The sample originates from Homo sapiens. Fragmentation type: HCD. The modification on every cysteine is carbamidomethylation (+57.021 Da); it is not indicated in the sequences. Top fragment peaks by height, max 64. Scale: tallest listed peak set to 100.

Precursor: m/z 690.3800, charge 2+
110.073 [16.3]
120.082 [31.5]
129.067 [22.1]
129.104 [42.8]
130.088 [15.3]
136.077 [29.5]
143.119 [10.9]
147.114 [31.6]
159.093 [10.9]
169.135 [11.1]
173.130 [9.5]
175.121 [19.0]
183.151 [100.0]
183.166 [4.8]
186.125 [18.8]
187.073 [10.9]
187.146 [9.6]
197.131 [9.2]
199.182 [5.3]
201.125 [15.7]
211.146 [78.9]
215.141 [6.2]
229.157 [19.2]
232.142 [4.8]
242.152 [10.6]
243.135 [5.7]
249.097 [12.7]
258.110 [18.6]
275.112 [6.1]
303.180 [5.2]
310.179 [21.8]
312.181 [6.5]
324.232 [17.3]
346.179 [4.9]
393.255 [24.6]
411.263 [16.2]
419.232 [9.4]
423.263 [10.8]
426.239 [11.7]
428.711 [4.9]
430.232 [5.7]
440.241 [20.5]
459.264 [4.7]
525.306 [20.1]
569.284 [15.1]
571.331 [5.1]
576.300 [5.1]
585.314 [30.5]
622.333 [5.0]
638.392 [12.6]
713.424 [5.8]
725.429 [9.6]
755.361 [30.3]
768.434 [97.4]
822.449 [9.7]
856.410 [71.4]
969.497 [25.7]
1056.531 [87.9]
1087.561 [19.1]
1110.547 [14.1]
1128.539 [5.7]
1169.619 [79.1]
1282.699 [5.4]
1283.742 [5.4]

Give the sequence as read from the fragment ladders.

The neutral mass calculated from the precursor m/z 690.3800 and charge 2+ is 1378.745 Da.

The y series is read from the C-terminus and starts from water plus a proton (19.018):
y1 175.121: +156.103 = R
y2 232.142: +57.021 = G
y3 303.180: +71.038 = A
y4 440.241: +137.061 = H
y5 569.284: +129.043 = E
y6 755.361: +186.077 = W
y7 856.410: +101.049 = T
y8 969.497: +113.087 = L/I
y9 1056.531: +87.034 = S
y10 1169.619: +113.088 = L/I
y11 1282.699: +113.080 = L/I
Delta (MH+ - last y): 97.05 = P

b series | from N-terminus | start H+ (1.007):
b2 211.146: +210.139 = possibly L/I + P (order not shown)
b3 324.232: +113.086 = L/I
b4 411.263: +87.031 = S

The assignment is PILSITWEHAGR, and calculation gives its mass as 1378.736 Da. Caveat: nothing in these steps tells L from I.

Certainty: very high, 99%
Fragment annotation: a2 at 183.151; y9 at 1056.531; y10 at 1169.619; b2 at 211.146; y7 at 856.410; y10++ at 585.314; y6 at 755.361; y8 at 969.497; b4-H2O at 393.255; internal-AG at 129.067; y4 at 440.241; y1 at 175.121; b3 at 324.232; H immonium at 110.073; b4 at 411.263; internal-LS at 201.125; y5 at 569.284; W immonium at 159.093; internal-IT-CO at 187.146; internal-LS-CO at 173.130; internal-IT-H2O at 197.131; internal-IT at 215.141; y11 at 1282.699; y3 at 303.180; y10-H2O++ at 576.300; y7++ at 428.711; y2 at 232.142